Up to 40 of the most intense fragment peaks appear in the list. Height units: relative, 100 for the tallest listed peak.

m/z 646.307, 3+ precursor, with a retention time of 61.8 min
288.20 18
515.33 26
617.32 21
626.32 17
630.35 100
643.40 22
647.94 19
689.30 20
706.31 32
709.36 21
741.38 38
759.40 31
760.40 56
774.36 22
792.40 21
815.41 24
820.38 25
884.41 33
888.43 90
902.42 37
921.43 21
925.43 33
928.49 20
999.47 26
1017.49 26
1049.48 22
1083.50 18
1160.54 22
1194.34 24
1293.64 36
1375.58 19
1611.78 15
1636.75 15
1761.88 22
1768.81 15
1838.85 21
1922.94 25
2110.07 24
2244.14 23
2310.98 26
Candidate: EFKGEDLTEEEDGGIIR
How sure: 90%
Alternative assignments: none
PTMs: none
Molecular formula: C82H129N21O33
Theoretical neutral mass: 1935.9062 Da
Bonds covered: 7 of 16
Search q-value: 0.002
Observed mass: 1935.899 Da
Termini: one end was not made by the enzyme
Peak assignments:
288.20 18 y2+
515.33 26 y5+
617.32 21 ?
626.32 17 ?
630.35 100 y6+
643.40 22 ?
647.94 19 ?
689.30 20 ?
706.31 32 b6+
709.36 21 ?
741.38 38 y7-H2O+
759.40 31 y7+
760.40 56 ?
774.36 22 ?
792.40 21 ?
815.41 24 ?
820.38 25 ?
884.41 33 ?
888.43 90 y8+
902.42 37 b8-H2O+
921.43 21 ?
925.43 33 ?
928.49 20 ?
999.47 26 y9-H2O+
1017.49 26 y9+
1049.48 22 b9+
1083.50 18 ?
1160.54 22 ?
1194.34 24 ?
1293.64 36 ?
1375.58 19 ?
1611.78 15 ?
1636.75 15 ?
1761.88 22 ?
1768.81 15 ?
1838.85 21 ?
1922.94 25 ?
2110.07 24 ?
2244.14 23 ?
2310.98 26 ?

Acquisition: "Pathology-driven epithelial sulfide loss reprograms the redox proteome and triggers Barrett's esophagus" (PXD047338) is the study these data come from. Sample species: Homo sapiens. The sample: material: esophageal biopsy. The digesting enzyme was trypsin. Tandem mass spectra were obtained on timsTOF Pro 2.